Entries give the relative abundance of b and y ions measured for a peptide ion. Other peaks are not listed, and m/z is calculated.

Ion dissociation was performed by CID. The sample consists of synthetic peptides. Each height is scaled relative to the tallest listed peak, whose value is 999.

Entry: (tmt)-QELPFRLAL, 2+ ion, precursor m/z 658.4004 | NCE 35
358.229 246 b1
472.324 52 y4
479.790 13 y8(2+)
487.271 986 b2
500.793 519 b6(2+)
557.335 130 b7(2+)
592.853 649 b8(2+)
600.355 999 b3
619.393 26 y5
697.408 26 b4
716.445 545 y6
829.529 610 y7
844.477 156 b5
958.572 298 y8

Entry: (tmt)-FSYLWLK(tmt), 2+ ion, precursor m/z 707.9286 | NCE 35
376.276 579 y1
377.239 380 b1
464.271 310 b2
489.360 639 y2
627.334 589 b3
675.439 999 y3
740.418 819 b4
788.523 490 y4
926.497 500 b5
951.586 290 y5
1038.619 599 y6
1039.581 639 b6

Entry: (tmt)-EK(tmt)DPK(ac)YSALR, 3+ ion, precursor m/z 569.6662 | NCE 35
359.213 20 b1
416.252 999 b3(2+)
438.751 10 y7(2+)
549.832 40 b5(2+)
609.336 20 y5
631.363 20 b6(2+)
674.893 50 y9(2+)
710.398 50 b8(2+)
766.940 30 b9(2+)
831.498 10 b3
876.494 300 y7

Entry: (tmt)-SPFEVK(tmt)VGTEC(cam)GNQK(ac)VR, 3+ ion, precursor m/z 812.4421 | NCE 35
274.187 10 y2
286.679 10 y4(2+)
317.202 150 b1
343.701 10 y5(2+)
372.212 30 y6(2+)
444.293 40 y3
516.748 10 y8(2+)
561.323 50 b3
567.272 10 y9(2+)
572.352 40 y4
573.850 390 b6(2+)
595.783 10 y10(2+)
623.384 230 b7(2+)
645.317 10 y11(2+)
651.895 150 b8(2+)
686.394 40 y5
690.366 190 b4
702.419 90 b9(2+)
743.416 120 y6
766.940 180 b10(2+)
789.434 130 b5
823.946 210 y12(2+)
846.955 60 b11(2+)
873.480 420 y13(2+)
875.466 70 b12(2+)
903.447 230 y7
932.487 110 b13(2+)
938.001 90 y14(2+)
996.517 230 b14(2+)
1011.536 90 y15(2+)
1032.489 110 y8
1060.062 999 y16(2+)
1081.569 200 b15(2+)
1131.104 280 b16(2+)
1133.537 160 y9
1146.692 30 b6
1190.558 290 y10
1245.761 20 b7
1289.627 120 y11
1403.830 30 b9
1646.885 20 y12

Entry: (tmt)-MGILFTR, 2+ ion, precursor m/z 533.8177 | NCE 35
175.119 230 y1
268.663 10 y4(2+)
276.167 40 y2
361.211 200 b1
418.232 310 b2
423.235 90 y3
644.400 999 b4
649.403 50 y5
706.425 509 y6
791.469 659 b5
892.516 420 b6

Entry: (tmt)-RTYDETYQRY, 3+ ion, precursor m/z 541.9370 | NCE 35
244.163 20 b2(2+)
325.695 20 b3(2+)
338.182 10 y2
383.208 609 b4(2+)
447.730 70 b5(2+)
466.241 50 y3
487.714 999 y7(2+)
498.253 40 b6(2+)
579.785 40 b7(2+)
629.304 70 y4
643.814 50 b8(2+)
730.352 80 y5
859.394 170 y6

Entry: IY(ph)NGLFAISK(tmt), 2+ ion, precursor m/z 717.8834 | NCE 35
357.121 80 b2
376.276 450 y1
397.752 20 y5(2+)
463.308 999 y2
471.164 70 b3
482.805 30 y7(2+)
528.185 90 b4
539.827 60 y8(2+)
576.392 400 y3
641.269 210 b5
647.429 529 y4
661.341 70 y9(2+)
788.338 140 b6
794.497 370 y5
859.375 190 b7
907.581 30 y6
964.603 80 y7
972.459 350 b8
1059.491 90 b9
1078.646 150 y8

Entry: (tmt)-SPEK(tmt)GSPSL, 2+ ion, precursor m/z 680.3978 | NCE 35
219.134 10 y2
316.187 130 y3
317.202 390 b1
450.781 220 b4(2+)
479.292 140 b5(2+)
522.808 999 b6(2+)
543.298 250 b3
571.335 60 b7(2+)
614.851 430 b8(2+)
817.498 290 y6
900.555 30 b4
946.541 20 y7
957.577 40 b5
1043.593 839 y8
1044.609 529 b6